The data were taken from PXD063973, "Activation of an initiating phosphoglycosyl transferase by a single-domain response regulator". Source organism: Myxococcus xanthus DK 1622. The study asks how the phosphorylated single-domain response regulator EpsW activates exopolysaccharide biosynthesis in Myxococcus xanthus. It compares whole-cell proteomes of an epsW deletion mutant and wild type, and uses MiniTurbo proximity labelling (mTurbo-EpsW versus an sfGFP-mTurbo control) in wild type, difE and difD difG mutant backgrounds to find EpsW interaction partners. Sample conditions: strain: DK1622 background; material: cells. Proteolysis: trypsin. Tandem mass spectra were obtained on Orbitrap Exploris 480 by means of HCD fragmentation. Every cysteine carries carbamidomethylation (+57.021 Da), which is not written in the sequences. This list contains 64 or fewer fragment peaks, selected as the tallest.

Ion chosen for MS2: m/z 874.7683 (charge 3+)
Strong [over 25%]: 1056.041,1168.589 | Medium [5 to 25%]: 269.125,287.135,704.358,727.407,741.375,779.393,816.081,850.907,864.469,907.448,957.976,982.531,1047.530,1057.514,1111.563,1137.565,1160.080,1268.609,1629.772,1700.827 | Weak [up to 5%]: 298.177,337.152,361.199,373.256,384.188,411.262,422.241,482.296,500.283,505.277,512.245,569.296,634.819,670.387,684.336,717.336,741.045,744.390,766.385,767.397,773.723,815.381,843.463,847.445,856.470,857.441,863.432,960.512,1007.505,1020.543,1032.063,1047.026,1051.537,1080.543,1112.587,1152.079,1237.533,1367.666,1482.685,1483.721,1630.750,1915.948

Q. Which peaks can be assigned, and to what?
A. 373.26 -> y3 | 670.39 -> y6 | 727.41 -> y7 | 864.47 -> y8 | 1080.54 -> y10 | 1137.57 -> y11 | 1268.61 -> y12 | 1367.67 -> y13 | 684.34 -> y13 2+ | 1482.69 -> y14 | 1629.77 -> y15 | 815.38 -> y15 2+ | 1700.83 -> y16 | 850.91 -> y16 2+ | 907.45 -> y17 2+ | 957.98 -> y18 2+ | 1007.51 -> y19 2+ | 1056.04 -> y20 2+ | 1168.59 -> y22 2+ | 779.39 -> y22 3+ | 287.14 -> b3 | 384.19 -> b4 | 512.25 -> b5 | 847.45 -> y8-NH3 | 1047.03 -> y20-H2O 2+ | 1047.53 -> y20-NH3 2+ | 1111.56 -> y21-NH3 2+ | 1160.08 -> y22-NH3 2+ | 269.13 -> b3-H2O | 298.18 -> int(PVT) | 411.26 -> int(PVTI) | 422.24 -> int(PQPV) | 482.30 -> int(PVTIA)

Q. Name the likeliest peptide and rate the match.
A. GTQPQPVTIAFDVMGTDHGPAEVVR
Match confidence: 0.99